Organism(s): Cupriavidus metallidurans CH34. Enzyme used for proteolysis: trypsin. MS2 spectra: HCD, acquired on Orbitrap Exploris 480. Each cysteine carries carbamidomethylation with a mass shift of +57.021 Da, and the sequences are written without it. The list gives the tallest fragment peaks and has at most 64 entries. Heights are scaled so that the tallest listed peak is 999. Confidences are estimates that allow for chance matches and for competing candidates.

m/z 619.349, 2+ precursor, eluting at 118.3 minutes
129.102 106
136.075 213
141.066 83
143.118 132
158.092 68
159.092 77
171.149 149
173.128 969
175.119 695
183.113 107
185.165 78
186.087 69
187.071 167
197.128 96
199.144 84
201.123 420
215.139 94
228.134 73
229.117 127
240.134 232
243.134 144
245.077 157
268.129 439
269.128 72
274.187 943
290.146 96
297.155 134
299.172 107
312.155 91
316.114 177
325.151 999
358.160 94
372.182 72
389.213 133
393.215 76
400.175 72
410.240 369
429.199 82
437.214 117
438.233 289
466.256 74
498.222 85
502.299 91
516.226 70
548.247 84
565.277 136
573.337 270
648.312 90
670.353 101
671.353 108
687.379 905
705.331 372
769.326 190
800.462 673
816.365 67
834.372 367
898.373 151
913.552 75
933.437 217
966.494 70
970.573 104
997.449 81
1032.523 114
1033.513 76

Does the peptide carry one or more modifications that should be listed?
Yes, namely cyclisation to pyroglutamate on the N-terminus.

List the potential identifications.
* [-17.0265]-QGVGLINAIDVR (confidence 99%)

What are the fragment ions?
ion	m/z
a2	141.066
y1-17	158.092
y1	175.119
internal-NA	186.087
internal-ID-28	201.123
internal-IN	228.134
internal-ID	229.117
a3	240.134
b3	268.129
y2	274.187
a4	297.155
internal-INA	299.172
b4	325.151
y3	389.213
a5	410.240
b5	438.233
y4	502.299
y5	573.337
y6-17	670.353
y6	687.379
y7	800.462
y8	913.552
y9	970.573

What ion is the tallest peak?
The peak at m/z 325.151 belongs to b4, i.e. the first 4 residues (QGVG), charge 1+.

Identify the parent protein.
5'-nucleotidase SurE (surE, Q1LG39), residues 187 to 198.

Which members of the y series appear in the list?
y1, y2, y3, y4, y5, y6, y7, y8 and y9.